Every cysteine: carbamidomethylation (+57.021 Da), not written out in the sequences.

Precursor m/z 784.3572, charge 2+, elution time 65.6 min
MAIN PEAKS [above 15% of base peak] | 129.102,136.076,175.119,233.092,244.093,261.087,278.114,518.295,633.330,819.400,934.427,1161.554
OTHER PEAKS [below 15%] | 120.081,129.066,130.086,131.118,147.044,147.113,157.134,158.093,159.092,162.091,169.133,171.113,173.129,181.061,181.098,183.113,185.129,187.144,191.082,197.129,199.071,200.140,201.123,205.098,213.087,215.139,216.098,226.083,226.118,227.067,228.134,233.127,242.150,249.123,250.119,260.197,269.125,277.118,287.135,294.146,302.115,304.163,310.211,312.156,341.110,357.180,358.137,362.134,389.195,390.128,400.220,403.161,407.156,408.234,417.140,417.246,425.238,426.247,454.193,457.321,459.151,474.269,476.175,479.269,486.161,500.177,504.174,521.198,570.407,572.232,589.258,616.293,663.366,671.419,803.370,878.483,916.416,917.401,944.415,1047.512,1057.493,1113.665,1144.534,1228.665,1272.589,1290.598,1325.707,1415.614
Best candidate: YNENIDWDTLER
Estimated confidence: firm
Modified residues: none
Cleavages seen: 9 of 11
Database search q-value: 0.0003
From protein: HTH HARE-type domain-containing protein (TDE_1623, Q73M86)
Protein positions: 262-273
Protein's organism: Treponema denticola
Residues the ladder does not order: Y1-N2, W7-D8
Explained peaks: {"immonium Y": 136.08, "y1-NH3": 158.09, "immonium W": 159.09, "y1": 175.12, "internal-TL-CO": 187.14, "internal-TL-H2O": 197.13, "internal-NI-CO": 200.14, "internal-TL": 215.14, "internal-NE-CO": 216.10, "internal-NE-H2O": 226.08, "internal-NI": 228.13, "internal-NE": 244.09, "a2": 250.12, "b2-NH3": 261.09, "b2": 278.11, "y2-NH3": 287.14, "internal-DW": 302.12, "y2": 304.16, "internal-ENI": 357.18, "internal-NEN": 358.14, "b3-NH3": 390.13, "y3-NH3": 400.22, "internal-WDT": 403.16, "b3": 407.16, "internal-DWD": 417.14, "y3": 417.25, "b4-NH3": 504.17, "y4": 518.30, "b4": 521.20, "y5-NH3": 616.29, "y6": 819.40, "y7-H2O": 916.42, "y7-NH3": 917.40, "y7": 934.43, "y8": 1047.51, "y9-NH3": 1144.53, "y9": 1161.55, "y10-H2O": 1272.59, "y10": 1290.60}

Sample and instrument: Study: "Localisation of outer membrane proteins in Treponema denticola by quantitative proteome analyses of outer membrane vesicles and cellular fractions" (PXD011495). Sample origin: Treponema denticola ATCC 35405. Sample conditions: strain: ATCC 35405. Digestion: trypsin. Acquisition: HCD on Q Exactive.